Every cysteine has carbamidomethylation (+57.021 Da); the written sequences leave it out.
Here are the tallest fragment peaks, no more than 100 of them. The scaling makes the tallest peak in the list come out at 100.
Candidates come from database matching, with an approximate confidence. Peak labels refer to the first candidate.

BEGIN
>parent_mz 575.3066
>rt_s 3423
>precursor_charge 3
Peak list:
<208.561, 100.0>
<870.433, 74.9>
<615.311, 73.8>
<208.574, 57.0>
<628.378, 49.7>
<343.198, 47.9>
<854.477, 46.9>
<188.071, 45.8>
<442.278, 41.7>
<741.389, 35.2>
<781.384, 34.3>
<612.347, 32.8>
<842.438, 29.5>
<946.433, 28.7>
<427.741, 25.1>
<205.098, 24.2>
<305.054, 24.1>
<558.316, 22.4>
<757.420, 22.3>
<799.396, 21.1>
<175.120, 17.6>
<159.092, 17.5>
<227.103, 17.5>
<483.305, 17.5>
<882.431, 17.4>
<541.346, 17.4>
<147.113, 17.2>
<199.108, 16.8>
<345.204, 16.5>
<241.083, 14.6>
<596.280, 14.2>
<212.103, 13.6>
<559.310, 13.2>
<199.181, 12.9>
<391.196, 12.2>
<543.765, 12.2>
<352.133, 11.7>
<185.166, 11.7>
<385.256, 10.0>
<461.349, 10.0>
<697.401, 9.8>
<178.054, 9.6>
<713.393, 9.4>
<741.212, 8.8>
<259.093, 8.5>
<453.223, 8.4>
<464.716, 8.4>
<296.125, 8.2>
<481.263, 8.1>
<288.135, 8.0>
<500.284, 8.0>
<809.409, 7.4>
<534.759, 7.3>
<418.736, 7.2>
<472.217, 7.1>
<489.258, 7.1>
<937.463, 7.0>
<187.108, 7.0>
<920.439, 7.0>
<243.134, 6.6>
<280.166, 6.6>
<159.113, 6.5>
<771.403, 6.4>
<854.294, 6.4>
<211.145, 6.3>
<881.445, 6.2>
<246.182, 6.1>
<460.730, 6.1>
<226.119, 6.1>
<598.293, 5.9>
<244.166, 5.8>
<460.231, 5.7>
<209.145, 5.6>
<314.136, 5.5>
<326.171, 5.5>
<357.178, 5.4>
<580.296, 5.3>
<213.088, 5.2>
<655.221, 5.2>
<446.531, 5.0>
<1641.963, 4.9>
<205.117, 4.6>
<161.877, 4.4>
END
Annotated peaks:
m/z 175.120: y1
m/z 296.125: int PES-H2O
m/z 314.136: int PES
m/z 357.178: int GGLE
m/z 385.256: y3
m/z 418.736: y8-H2O^2
m/z 427.741: y8^2
m/z 442.278: y4
m/z 483.305: b5
m/z 541.346: y5
m/z 612.347: b6
m/z 628.378: y6
m/z 713.393: a7
m/z 741.389: b7
m/z 757.420: y7
m/z 842.438: a8
m/z 854.477: y8
m/z 870.433: b8
Potential peptides: {"RVGGLEEEPESVGPLR": "99%"}
Monoisotopic mass: 1722.8901 Da
Intensity explained: 32%
Bonds covered: 10 of 15
Measured neutral mass: 1722.898 Da
Residues whose order the peaks leave open: R1-L5, P14-L15

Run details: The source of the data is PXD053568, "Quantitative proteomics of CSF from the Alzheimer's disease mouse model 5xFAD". This sample is of Mus musculus origin. Recorded for this sample: material: cerebrospinal fluid. The proteins had been digested by trypsin. Fragmentation: HCD; instrument: Q Exactive HF.